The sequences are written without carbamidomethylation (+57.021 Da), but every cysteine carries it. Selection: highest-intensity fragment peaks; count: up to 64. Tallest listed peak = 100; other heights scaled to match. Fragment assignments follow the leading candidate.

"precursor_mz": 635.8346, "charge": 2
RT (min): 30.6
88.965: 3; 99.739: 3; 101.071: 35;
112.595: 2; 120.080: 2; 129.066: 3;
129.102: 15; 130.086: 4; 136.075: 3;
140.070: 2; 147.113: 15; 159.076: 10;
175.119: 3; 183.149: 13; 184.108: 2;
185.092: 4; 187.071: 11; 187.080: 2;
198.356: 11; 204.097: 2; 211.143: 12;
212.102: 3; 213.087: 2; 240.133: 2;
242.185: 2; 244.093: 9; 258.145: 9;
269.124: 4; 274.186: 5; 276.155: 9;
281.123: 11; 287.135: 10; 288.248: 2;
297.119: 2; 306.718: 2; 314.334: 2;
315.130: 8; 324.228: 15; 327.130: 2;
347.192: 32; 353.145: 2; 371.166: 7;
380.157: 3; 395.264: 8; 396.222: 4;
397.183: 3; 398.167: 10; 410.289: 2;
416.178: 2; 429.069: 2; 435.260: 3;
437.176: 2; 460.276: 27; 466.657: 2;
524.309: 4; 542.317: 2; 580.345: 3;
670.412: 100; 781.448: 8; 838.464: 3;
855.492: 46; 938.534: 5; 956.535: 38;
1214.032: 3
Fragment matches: 670.412: y6; 855.492: y8; 956.535: y9; 101.071: imm Q; 347.192: y3; 460.276: y4; 147.113: y1; 129.102: y1-H2O; 324.228: internal PII; 183.149: internal PI-CO; 211.143: internal PI; 187.071: b2; 398.167: b4-H2O; 159.076: a2; 287.135: a3; 258.145: y2-H2O; 276.155: y2; 244.093: internal DQ; 315.130: b3; 395.264: internal PIIA; 781.448: y7-NH3; 938.534: y9-H2O; 524.309: internal PIIAE; 130.086: y1-NH3; 396.222: internal GQPI; 838.464: y8-NH3; 416.178: b4; 297.119: b3-H2O
Candidates, best first:
* ADQTGQPIIAEK (99%)
Elemental formula: C54H91N15O20; Calculated mass: 1269.6565 Da; Matched intensity: 81%; Cleavages seen: 8 of 11; Order taken from the database: A1-D2, G5-Q6, P7-I8

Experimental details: Sample from Schistosoma mansoni. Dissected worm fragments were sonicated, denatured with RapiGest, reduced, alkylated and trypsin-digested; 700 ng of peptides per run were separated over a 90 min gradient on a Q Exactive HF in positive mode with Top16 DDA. Sample details: material: esophageal fragment of adult worm; time: adult, 45 days after mouse infection. The digest was prepared with trypsin. Source instrument: Q Exactive HF.